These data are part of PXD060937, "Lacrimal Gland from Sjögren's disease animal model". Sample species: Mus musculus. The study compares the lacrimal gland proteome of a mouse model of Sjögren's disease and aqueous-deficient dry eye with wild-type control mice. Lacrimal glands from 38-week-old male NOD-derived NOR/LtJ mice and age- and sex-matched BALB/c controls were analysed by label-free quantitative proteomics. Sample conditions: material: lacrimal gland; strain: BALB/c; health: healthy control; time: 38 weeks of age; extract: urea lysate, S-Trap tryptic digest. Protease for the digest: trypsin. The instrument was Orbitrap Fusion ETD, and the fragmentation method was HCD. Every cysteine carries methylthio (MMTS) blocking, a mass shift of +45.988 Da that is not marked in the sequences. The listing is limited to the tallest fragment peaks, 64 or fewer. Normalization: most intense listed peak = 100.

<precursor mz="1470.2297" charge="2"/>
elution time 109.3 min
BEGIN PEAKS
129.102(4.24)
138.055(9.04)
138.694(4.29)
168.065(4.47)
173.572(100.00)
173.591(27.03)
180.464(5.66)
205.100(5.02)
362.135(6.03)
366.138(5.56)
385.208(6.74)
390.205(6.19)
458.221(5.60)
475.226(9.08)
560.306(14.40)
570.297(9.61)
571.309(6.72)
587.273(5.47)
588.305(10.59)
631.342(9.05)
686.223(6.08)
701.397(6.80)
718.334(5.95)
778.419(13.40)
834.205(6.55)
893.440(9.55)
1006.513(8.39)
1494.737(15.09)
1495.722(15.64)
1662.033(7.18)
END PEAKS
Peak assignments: y1-H2O (129.102) | y3 (390.205) | internal-LTME (475.226) | y5 (560.306) | b5-H2O (570.297) | b5 (588.305) | y6 (631.342) | b6 (701.397) | y7 (778.419) | y8 (893.440) | y9 (1006.513) | y13 (1494.737)
Candidate peptides:
* LLTMEINPDYAAITQQMLDFAGLQDK (good, 90%)
Modified residues: none | Chemical formula: C130H207N31O42S2 | Theoretical neutral mass: 2938.4456 Da | Precursor error: -0.3 ppm | Intensity explained: 33% | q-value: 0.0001 | Taxon: Mus musculus | Residues whose order the peaks leave open: L1-E5, N7-I13, T14-M17, G22-L23, Q24-K26